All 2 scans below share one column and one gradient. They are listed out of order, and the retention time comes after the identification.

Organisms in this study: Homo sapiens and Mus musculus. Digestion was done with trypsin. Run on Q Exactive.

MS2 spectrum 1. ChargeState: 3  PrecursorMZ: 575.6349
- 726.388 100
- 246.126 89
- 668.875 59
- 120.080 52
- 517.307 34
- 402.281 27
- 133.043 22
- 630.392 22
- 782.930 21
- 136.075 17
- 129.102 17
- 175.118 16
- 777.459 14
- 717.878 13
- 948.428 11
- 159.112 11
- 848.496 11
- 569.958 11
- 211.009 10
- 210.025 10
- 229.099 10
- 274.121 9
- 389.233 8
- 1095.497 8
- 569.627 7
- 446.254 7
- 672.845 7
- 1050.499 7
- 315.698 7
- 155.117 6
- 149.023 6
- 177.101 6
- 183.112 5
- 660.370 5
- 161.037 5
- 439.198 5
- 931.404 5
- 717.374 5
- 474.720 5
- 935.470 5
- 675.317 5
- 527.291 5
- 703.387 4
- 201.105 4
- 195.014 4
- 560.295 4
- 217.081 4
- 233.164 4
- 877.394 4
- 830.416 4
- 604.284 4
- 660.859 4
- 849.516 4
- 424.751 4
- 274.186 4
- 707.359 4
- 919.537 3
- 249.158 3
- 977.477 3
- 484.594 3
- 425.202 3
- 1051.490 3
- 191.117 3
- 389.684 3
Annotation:
  175.118 y1
  274.186 y2
  402.281 y3
  517.307 y4
  630.392 y5
  315.698 y5++
  777.459 y6
  389.233 y6++
  848.496 y7
  424.751 y7++
  919.537 y8
  668.875 y11++
  446.254 y11+++
  726.388 y12++
  484.594 y12+++
  782.930 y13++
  274.121 b2
  877.394 b7
  439.198 b7++
  948.428 b8
  474.720 b8++
  1095.497 b9
  717.878 y12-NH3++
  931.404 b8-NH3
  133.043 a1
  246.126 a2
  569.627 p-H2O+++
  569.958 p-NH3+++
  120.080 immonium F
Proposed peptide: C[+57.0215]LN[+0.9840]NRFAAFIDKVR
Estimated confidence: very high
Eluted at 129.1 min

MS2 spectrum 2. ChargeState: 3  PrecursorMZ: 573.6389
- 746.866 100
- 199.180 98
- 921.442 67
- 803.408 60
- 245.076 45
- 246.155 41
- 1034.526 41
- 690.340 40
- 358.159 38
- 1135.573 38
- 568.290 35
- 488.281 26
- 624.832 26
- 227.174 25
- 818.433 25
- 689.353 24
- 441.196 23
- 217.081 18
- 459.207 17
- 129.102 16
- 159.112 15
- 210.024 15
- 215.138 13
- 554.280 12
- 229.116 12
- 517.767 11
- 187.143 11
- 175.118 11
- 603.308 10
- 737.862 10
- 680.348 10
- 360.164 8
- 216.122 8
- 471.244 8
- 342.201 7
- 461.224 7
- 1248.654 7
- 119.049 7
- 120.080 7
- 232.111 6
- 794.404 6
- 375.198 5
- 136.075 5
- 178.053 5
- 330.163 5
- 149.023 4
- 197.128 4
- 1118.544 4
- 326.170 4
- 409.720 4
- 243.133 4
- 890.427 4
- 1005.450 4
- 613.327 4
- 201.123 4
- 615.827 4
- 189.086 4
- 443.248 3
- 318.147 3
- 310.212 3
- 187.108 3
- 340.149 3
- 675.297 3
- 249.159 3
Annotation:
  175.118 y1
  246.155 y2
  375.198 y3
  488.281 y4
  603.308 y5
  690.340 y6
  818.433 y7
  409.720 y7++
  921.442 y8
  461.224 y8++
  1034.526 y9
  517.767 y9++
  1135.573 y10
  568.290 y10++
  1248.654 y11
  624.832 y11++
  689.353 y12++
  746.866 y13++
  803.408 y14++
  227.174 b2
  342.201 b3
  471.244 b4
  1118.544 y10-NH3
  615.827 y11-H2O++
  680.348 y12-H2O++
  737.862 y13-H2O++
  794.404 y14-H2O++
  199.180 a2
  443.248 a4
  187.143 internal LT-CO
  197.128 internal LT-H2O
  201.123 internal LD-CO
  215.138 internal LT
  217.081 internal DE-CO
  229.116 internal LD
  232.111 internal CK
  243.133 internal EL
  245.076 internal DE
  318.147 internal TLC
  340.149 internal LDE-H2O
  358.159 internal LDE
  459.207 internal DELT
Proposed peptide: ILDELTLCKSDLEAR
Estimated confidence: very high
Eluted at 120.0 min